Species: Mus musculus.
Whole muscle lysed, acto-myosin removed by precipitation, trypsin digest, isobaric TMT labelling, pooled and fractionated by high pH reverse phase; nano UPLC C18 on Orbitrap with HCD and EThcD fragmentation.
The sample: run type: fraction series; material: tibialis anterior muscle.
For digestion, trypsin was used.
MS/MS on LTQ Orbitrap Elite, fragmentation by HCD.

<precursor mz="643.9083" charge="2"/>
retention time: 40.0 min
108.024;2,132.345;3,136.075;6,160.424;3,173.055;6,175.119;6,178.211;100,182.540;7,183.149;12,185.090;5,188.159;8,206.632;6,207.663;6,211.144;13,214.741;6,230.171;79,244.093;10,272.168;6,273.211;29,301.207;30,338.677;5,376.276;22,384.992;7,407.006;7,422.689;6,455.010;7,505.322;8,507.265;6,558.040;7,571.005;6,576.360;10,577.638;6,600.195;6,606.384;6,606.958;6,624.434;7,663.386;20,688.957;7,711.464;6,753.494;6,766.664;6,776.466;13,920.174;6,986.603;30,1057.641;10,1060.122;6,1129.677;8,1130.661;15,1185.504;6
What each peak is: 376.276 y1 +K(tmt), 505.322 y2 +E, 576.360 y3 +A, 663.386 y4 +S, 776.466 y5 +I, 986.603 y7 +PI, 301.207 b1 +(tmt)-A, 624.434 b4 +PII, 711.464 b5 +S, 273.211 a1, 230.171 cleaved tag
Match: (tmt)-APIISAEK(tmt) - confident
Modifications: a TMT 6/10/11-plex tag on the N-terminus and a TMT 6/10/11-plex tag on K8
Chemical formula: C53[13C]8H105N11[15N]2O16
Calculated mass: 1285.8011 Da
Precursor mass error: +0.7 ppm
Intensity explained: 42%
Bonds covered: 6 of 7
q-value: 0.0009
Neutral mass: 1285.802 Da
Peptide ends: one end was not made by the enzyme
Stretches of unproven order: P2-I3